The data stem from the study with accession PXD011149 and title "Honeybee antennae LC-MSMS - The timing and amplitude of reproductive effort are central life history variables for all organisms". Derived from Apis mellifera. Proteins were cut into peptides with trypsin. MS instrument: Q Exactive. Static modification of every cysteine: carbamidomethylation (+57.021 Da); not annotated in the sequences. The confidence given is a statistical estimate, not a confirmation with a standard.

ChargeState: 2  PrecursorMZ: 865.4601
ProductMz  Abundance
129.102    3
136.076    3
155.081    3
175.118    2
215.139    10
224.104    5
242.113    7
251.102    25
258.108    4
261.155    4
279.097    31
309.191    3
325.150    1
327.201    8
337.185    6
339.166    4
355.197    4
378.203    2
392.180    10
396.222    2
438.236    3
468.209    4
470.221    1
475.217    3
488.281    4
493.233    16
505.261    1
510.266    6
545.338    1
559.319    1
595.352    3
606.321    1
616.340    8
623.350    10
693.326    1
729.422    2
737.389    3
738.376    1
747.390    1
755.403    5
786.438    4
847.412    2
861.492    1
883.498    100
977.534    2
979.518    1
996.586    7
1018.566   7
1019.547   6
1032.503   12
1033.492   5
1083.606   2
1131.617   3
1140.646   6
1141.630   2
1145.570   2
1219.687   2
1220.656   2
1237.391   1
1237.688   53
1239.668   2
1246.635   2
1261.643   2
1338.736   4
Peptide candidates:
1) DYITPGSIPGLGANINK (confidence 99%)
Modified residues: none; Chemical formula: C77H124N20O25; Precursor error: +0.6 ppm; Share of listed intensity explained: 74%; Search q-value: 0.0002; Source protein: Sodium/potassium-transporting ATPase subunit beta-2 (410905, A0A7M7H2X0); Protein positions: 137-153; Organism: Apis mellifera; Measured neutral mass: 1728.906 Da; Residues the ladder does not order: D1-Y2, N14-I15, N16-K17
Peak identities: y2 = 261.155 | y4 = 488.281 | y5 = 559.319 | y6 = 616.340 | y7 = 729.422 | y8 = 786.438 | y9 = 883.498 | y10 = 996.586 | y11 = 1083.606 | y12 = 1140.646 | y13 = 1237.688 | y14 = 1338.736 | b2 = 279.097 | b3 = 392.180 | b4 = 493.233 | b8 = 847.412 | y1-H2O = 129.102 | y13-H2O = 1219.687 | y13-NH3 = 1220.656 | b4-H2O = 475.217 | a2 = 251.102 | int PG = 155.081 | int IT = 215.139 | int PGS-H2O = 224.104 | int PGS = 242.113 | int PGSI = 355.197 | int YIT = 378.203 | int PGLGA = 396.222 | int PGLGAN = 510.266 | imm(Y) = 136.076